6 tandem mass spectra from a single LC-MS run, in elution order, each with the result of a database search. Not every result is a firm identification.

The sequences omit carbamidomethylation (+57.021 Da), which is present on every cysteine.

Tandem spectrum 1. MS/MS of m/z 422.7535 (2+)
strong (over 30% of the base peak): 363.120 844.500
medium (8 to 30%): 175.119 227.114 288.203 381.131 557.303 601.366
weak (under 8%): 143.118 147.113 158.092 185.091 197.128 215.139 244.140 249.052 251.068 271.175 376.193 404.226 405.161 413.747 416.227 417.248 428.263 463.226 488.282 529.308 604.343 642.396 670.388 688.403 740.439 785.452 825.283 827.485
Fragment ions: no ion series assigned
Ranked matches: no reliable match

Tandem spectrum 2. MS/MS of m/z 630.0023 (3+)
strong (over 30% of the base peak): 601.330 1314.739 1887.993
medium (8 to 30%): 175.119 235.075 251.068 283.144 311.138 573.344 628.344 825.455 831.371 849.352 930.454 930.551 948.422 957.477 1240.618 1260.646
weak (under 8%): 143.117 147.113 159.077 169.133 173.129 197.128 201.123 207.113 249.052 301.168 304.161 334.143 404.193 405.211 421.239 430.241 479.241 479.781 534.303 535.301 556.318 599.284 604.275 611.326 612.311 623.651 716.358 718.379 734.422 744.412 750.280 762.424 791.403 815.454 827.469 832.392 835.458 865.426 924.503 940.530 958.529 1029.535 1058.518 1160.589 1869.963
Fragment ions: y1 +R at 175.119, y2 +E at 304.161, y3 +T at 405.211, y5 +PV at 601.330, y5^2 at 301.168, y6 +D at 716.358, y7 +D at 831.371, y8 +V at 930.454, y9 +V at 1029.535, b7 at 762.424, b8^2 +P at 430.241, b9 +V at 958.529, b9^2 at 479.781, b7-H2O at 744.412, b8-H2O^2 at 421.239, b9-H2O at 940.530, a9 at 930.551, prec at 1887.993
Ranked matches:
1. TK[+14.0157]GRGFTPVVDDPVTER [medium, 70%]
2. TKGR[+14.0157]GFTPVVDDPVTER [very low, 10%]
3. anything else [very low, 20%]
Same sequence; the site is what is uncertain.

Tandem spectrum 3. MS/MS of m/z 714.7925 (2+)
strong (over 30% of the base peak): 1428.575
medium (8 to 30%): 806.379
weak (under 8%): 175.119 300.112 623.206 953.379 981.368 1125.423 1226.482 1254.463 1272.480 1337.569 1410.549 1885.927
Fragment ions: no ion series assigned
Ranked matches: no peptide assigned

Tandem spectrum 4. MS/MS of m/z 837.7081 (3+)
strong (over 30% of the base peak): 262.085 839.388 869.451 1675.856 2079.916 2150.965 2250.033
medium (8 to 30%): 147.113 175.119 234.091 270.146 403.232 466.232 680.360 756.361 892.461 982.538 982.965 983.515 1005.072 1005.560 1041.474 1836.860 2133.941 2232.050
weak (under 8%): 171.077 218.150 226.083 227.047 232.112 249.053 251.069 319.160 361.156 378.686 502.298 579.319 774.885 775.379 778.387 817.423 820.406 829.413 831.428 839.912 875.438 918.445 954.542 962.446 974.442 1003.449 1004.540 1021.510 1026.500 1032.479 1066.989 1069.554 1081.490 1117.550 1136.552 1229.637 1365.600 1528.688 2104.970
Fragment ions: no ion series assigned
Ranked matches: unidentified

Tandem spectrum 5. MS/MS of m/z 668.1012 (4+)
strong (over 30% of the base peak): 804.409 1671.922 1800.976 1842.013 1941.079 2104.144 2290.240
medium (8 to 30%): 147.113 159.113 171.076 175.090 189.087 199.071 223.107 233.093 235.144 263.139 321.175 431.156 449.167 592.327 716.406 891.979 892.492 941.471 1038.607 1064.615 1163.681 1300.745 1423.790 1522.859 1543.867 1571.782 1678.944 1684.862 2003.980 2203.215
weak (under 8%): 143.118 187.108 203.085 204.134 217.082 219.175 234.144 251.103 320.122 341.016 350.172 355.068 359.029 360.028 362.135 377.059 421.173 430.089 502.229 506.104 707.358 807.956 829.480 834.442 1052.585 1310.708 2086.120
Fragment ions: y1 +K at 147.113, y2 +S at 234.144, y3 +S at 321.175, y6 +TGI at 592.327, y7 +D at 707.358, y8 +P at 804.409, y9 +H at 941.471, y15 at 1678.944, y16 +Y at 1842.013, y17 +V at 1941.079, y18 +Y at 2104.144, y18^2 at 1052.585, y19 +V at 2203.215, y20 +S at 2290.240, b2 +ES at 217.082, y18-H2O at 2086.120, b2-H2O at 199.071, b3-H2O at 362.135, b4-H2O at 449.167, a2 at 189.087, internal SV-CO at 159.113, internal SV at 187.108, internal SY-CO at 223.107, internal SY-H2O at 233.093, internal VY-CO at 235.144, internal SY at 251.103, internal VY at 263.139, internal YSV at 350.172, imm. K(ac) at 143.118
Ranked matches:
1. ESYSVYVYK[+42.0106]VLKQVHPDTGISSK [low, 45%]
2. ESYSVYVYKVLK[+42.0106]QVHPDTGISSK [very low, 35%]
3. anything else [very low, 20%]
Same sequence; the site is what is uncertain.

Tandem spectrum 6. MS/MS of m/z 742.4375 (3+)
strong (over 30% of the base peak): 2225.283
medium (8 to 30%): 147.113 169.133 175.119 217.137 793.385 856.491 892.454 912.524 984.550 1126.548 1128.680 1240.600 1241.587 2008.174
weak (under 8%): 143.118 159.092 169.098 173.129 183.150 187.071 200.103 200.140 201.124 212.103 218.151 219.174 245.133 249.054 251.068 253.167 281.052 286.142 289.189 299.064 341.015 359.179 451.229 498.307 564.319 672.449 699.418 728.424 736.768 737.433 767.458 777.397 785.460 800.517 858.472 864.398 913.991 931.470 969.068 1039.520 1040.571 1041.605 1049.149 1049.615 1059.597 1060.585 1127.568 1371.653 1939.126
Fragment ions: y1 +K at 147.113, y2 +A at 218.151, y3 +A at 289.189, y6 +K[+14.0157]QL at 672.449, y7 +Q at 800.517, y10 +SQL at 1128.680, b4 at 498.307, b7 +SLS at 785.460, b8 +A at 856.491, b9 +Q at 984.550, b16^2 at 912.524, b17^2 +L at 969.068, b18 +A at 2008.174, y2-H2O at 200.140, y2-NH3 at 201.124, y18-NH3 at 1939.126, b2-NH3 at 253.167, b7-H2O at 767.458, prec-NH3^3 at 736.768
Ranked matches:
1. IRIDSLSAQLSQLQK[+14.0157]QLAAK [fairly high, 85%]
2. anything else [very low, 15%]
Calculated mass: 2224.2903 Da
Bond coverage: 11 of 19
Protein: Prelamin-A/C (LMNA, P02545)
Species: Homo sapiens

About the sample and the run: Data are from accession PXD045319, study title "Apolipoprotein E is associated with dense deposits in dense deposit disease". The sample originates from Homo sapiens. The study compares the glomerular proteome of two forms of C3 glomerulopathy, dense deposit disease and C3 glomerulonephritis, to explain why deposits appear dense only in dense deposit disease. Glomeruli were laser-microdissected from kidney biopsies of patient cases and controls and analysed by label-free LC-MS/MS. Recorded for this sample: material: laser-microdissected glomeruli (FFPE kidney biopsy); clinical group: C3 glomerulonephritis. Proteins were subjected to digestion with trypsin.